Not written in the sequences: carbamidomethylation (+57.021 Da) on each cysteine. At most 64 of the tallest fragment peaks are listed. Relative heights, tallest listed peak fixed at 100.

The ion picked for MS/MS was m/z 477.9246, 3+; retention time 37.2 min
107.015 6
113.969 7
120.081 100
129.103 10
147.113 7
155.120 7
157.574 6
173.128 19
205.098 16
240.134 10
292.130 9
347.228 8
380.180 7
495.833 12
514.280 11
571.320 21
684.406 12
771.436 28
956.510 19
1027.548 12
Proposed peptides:
  FGSLAGQSLSHSLK [near certain, 99%]
Calculated monoisotopic mass: 1430.7518 Da | Mass error: +0.1 ppm | Precursor neutral mass: 1430.752 Da | Residues whose order the peaks leave open: F1-G2, G6-Q7, S10-H11, S12-L13
Peak assignments:
107.015 6 unknown
113.969 7 unknown
120.081 100 immonium F
129.103 10 y1-H2O
147.113 7 y1
155.120 7 unknown
157.574 6 unknown
173.128 19 unknown
205.098 16 b2
240.134 10 unknown
292.130 9 b3
347.228 8 y3
380.180 7 unknown
495.833 12 unknown
514.280 11 y10^2
571.320 21 y5
684.406 12 y6
771.436 28 y7
956.510 19 y9
1027.548 12 y10

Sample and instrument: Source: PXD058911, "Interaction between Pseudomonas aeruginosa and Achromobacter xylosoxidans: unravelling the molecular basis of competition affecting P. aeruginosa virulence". Species listed for the study: Pseudomonas aeruginosa and Achromobacter xylosoxidans. Proteolysis was carried out with trypsin. Run on Q Exactive HF.